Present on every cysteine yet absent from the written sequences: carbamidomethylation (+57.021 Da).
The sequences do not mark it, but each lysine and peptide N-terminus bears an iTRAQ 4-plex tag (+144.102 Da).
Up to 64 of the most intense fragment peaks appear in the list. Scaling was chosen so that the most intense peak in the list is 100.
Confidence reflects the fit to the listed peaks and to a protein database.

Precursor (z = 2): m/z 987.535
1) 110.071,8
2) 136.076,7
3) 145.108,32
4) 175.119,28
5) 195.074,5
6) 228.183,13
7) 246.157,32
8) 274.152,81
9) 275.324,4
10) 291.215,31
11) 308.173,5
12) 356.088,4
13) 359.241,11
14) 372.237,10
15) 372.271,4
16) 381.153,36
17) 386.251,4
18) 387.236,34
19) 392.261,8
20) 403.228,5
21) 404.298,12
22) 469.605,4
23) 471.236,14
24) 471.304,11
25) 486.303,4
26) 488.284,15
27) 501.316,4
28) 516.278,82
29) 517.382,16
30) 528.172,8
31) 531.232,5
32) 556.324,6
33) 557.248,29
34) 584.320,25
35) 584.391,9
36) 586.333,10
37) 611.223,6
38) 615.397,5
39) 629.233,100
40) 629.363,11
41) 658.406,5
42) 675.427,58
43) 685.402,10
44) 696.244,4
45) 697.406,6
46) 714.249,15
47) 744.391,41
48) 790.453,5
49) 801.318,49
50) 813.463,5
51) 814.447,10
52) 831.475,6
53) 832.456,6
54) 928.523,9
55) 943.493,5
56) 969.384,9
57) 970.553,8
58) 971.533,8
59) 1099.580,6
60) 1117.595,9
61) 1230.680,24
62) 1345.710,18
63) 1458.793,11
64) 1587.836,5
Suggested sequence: EIEIDIEPTDKVER
P(correct): 0.99
Elemental formula: C80[13C]6H144N20[15N]2O30
Calculated mass: 1973.0561 Da
Share of listed intensity explained: 53%
Backbone bonds with an ion: 10 of 13
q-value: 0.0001
Species: Mus musculus
Observed mass: 1973.055 Da
Stretches of unproven order: E7-T9, V12-E13
Ions assigned:
1) 110.071,8 ?
2) 136.076,7 ?
3) 145.108,32 whole tag
4) 175.119,28 y1+
5) 195.074,5 ?
6) 228.183,13 ?
7) 246.157,32 a1+
8) 274.152,81 b1+
9) 275.324,4 ?
10) 291.215,31 ?
11) 308.173,5 ?
12) 356.088,4 ?
13) 359.241,11 a2+
14) 372.237,10 ?
15) 372.271,4 internal KV
16) 381.153,36 ?
17) 386.251,4 ?
18) 387.236,34 b2+
19) 392.261,8 ?
20) 403.228,5 y3+
21) 404.298,12 ?
22) 469.605,4 ?
23) 471.236,14 ?
24) 471.304,11 ?
25) 486.303,4 ?
26) 488.284,15 a3+
27) 501.316,4 internal KVE
28) 516.278,82 b3+
29) 517.382,16 ?
30) 528.172,8 ?
31) 531.232,5 ?
32) 556.324,6 ?
33) 557.248,29 ?
34) 584.320,25 ?
35) 584.391,9 ?
36) 586.333,10 internal PTDK
37) 611.223,6 ?
38) 615.397,5 ?
39) 629.233,100 ?
40) 629.363,11 b4+
41) 658.406,5 y4-NH3+
42) 675.427,58 y4+
43) 685.402,10 internal PTDKV
44) 696.244,4 ?
45) 697.406,6 ?
46) 714.249,15 ?
47) 744.391,41 b5+
48) 790.453,5 y5+
49) 801.318,49 ?
50) 813.463,5 ?
51) 814.447,10 internal PTDKVE
52) 831.475,6 ?
53) 832.456,6 ?
54) 928.523,9 ?
55) 943.493,5 ?
56) 969.384,9 ?
57) 970.553,8 y7-H2O+
58) 971.533,8 y7-NH3+
59) 1099.580,6 y8-H2O+
60) 1117.595,9 y8+
61) 1230.680,24 y9+
62) 1345.710,18 y10+
63) 1458.793,11 y11+
64) 1587.836,5 y12+

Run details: Source species: Mus musculus. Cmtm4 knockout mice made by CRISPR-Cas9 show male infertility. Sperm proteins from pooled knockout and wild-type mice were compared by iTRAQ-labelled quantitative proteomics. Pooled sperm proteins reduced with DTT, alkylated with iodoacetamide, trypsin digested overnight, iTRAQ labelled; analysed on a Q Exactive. Conditions of this sample: material: sperm; itraq mix: Cmtm4 knockout and wild type. Digestion protease: trypsin. Acquisition instrument: Q Exactive.